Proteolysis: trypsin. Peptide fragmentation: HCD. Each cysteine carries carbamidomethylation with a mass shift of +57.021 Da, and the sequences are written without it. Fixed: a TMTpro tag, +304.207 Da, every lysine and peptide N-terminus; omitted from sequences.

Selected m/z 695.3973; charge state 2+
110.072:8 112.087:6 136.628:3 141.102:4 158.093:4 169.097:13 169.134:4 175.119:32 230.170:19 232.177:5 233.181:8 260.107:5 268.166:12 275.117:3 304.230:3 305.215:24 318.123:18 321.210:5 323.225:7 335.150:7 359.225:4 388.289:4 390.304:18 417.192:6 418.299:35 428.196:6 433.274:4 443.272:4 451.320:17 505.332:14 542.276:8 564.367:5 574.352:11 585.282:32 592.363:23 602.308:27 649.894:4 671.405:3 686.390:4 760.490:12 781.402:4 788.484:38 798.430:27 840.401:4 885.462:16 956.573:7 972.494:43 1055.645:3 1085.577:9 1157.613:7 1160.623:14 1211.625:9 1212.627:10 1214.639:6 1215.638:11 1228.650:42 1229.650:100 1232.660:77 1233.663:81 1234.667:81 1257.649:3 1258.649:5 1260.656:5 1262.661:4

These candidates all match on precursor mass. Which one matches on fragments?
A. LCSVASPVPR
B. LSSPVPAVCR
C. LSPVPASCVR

Choose B, LSSPVPAVCR. Looking at matched b and y ions, we get 3 for A, 12 for B and 6 for C.

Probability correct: 0.99
Assignments:
ion	m/z
imm. R-NH3	112.087
y1-NH3	158.093
y1	175.119
VPA internal	268.166
tag ion	305.215
y2-NH3	318.123
y2	335.150
a1	390.304
y3-NH3	417.192
b1	418.299
PAVC internal	428.196
b2	505.332
a3	564.367
b3-H2O	574.352
y5-NH3	585.282
b3	592.363
y5	602.308
b4-H2O	671.405
p-H2O++	686.390
a5	760.490
y7-NH3	781.402
b5	788.484
y7	798.430
y8	885.462
b7	956.573
y9	972.494
b8	1055.645